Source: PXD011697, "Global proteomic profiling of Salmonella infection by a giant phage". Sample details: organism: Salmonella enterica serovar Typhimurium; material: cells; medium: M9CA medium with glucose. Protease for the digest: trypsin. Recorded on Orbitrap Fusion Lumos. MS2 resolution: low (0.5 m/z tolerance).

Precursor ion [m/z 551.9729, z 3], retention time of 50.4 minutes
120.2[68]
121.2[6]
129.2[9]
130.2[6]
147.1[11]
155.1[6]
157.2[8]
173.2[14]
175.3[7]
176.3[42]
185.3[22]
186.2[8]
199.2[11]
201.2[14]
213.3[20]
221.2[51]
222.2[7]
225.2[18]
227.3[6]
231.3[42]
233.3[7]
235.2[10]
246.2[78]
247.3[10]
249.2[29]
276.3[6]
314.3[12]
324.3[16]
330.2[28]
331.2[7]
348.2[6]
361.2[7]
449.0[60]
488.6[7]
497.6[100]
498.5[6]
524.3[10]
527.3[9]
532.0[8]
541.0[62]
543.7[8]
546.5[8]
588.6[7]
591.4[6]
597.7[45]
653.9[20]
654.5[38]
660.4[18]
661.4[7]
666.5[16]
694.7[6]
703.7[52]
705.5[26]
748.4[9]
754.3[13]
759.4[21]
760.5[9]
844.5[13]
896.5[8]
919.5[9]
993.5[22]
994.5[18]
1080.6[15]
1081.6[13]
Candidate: FTVLISPHVNK[Carbamidomethyl]DAR
Certainty: 0.75
Interpreted peaks: y1+ 175.3, y2+ 246.2, y3+ 361.2, y5+ 660.4, y6+ 759.4, y7+ 896.5, y7++ 449.0, y8+ 993.5, y8++ 497.6, y9+ 1080.6, y9++ 541.0, y10++ 597.7, y11++ 653.9, y12++ 703.7, y13++ 754.3, b2+ 249.2, b3+ 348.2, b6+ 661.4, y1-H2O+ 157.2, b3-H2O+ 330.2, a2+ 221.2, b4++ or b2-H2O+ 231.3, imm(F) 120.2, y6+ 13C 760.5, y9+ 13C 1081.6